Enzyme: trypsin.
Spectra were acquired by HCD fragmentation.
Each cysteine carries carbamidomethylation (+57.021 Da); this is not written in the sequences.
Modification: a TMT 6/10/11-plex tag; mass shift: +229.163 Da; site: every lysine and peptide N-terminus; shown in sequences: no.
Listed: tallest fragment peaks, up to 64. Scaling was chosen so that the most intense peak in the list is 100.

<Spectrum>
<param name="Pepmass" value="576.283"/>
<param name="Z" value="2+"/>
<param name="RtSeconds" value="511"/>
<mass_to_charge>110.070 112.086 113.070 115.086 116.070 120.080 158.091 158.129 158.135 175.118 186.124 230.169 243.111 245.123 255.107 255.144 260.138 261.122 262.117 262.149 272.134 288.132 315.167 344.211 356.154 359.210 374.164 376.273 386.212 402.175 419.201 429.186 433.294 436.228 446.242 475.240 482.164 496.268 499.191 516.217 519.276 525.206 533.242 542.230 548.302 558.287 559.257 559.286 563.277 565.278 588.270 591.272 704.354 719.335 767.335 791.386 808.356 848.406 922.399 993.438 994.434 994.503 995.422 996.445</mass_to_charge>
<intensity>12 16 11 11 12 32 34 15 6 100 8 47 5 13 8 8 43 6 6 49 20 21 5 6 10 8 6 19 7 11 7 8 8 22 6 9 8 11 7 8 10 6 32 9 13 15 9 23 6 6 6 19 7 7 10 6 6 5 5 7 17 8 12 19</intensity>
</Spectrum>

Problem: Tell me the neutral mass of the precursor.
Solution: 1150.551 Da, which is the difference m/z − 1.00728 multiplied by 2.

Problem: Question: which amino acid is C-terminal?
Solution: R (arginine).

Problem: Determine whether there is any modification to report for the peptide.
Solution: Negative.

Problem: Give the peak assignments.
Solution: 175.118 (y1 +R) | 808.356 (y7) | 344.211 (b1 +N) | 591.272 (b3 +SC) | 704.354 (b4 +I) | 791.386 (b5 +S) | 848.406 (b6 +G) | 158.091 (y1-NH3) | 563.277 (a3) | 112.086 (imm. R-NH3) | 230.169 (cleaved tag)

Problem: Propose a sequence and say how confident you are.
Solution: NSCISGER (confidence 0.99)
Probably mixed in: GYDSDNPR, 2+, precursor 576.77. Ions: 386.212 (y3) | 565.278 (b3) | 588.270 (y5) | 767.335 (b5)